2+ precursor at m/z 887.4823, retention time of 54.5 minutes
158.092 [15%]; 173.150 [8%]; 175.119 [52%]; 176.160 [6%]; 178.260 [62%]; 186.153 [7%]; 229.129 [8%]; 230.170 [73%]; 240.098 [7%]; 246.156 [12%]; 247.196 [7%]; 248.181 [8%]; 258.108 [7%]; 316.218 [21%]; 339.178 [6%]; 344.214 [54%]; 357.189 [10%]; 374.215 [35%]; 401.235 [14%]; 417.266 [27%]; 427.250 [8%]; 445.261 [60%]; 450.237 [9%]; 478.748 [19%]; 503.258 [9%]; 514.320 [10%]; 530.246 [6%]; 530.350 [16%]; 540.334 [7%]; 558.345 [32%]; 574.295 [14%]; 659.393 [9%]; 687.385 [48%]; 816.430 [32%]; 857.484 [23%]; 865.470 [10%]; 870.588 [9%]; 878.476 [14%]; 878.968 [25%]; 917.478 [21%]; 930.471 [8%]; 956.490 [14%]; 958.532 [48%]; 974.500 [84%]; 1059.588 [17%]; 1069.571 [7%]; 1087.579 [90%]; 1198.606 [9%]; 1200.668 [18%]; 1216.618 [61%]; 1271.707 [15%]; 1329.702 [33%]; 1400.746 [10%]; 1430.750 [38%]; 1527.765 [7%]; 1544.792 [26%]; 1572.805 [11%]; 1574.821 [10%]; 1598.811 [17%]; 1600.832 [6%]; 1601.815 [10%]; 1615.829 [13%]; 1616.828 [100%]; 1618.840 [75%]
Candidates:
1) (+229.16)-NTIEETGILAEQAR (confidence 0.99)
Elemental formula: C72[13C]4H129N20[15N]O27
Backbone bonds with an ion: 13 of 13
Order not fixed by the main ion series: none
Assigned peaks:
mz,ion
158.092,y1-NH3
175.119,y1
229.129,y2-NH3
230.170,whole tag
240.098,int. EQ-H2O
246.156,y2
258.108,int. EQ
316.218,a1
344.214,b1
357.189,y3-NH3
374.215,y3
417.266,a2
427.250,b2-H2O
445.261,b2
503.258,y4
530.350,a3
540.334,b3-H2O
558.345,b3
574.295,y5
659.393,a4
687.385,b4
816.430,b5
857.484,y8
878.476,prec-H2O^2
878.968,prec-NH3^2
917.478,b6
956.490,b7-H2O
958.532,y9
974.500,b7
1059.588,a8
1069.571,b8-H2O
1087.579,b8
1198.606,y11-H2O
1200.668,b9
1216.618,y11
1271.707,b10
1329.702,y12
1400.746,b11
1430.750,y13

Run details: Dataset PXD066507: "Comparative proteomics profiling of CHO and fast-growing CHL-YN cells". Sample from Cricetulus griseus. Conditions of this sample: tmt channels: CHO-K1-IgG cells, CHL-YN-IgG cells, lung tissue (triplicates); fraction: 23. The proteins were cleaved with trypsin. Instrument used: Orbitrap Fusion Lumos. Fragmentation used: HCD.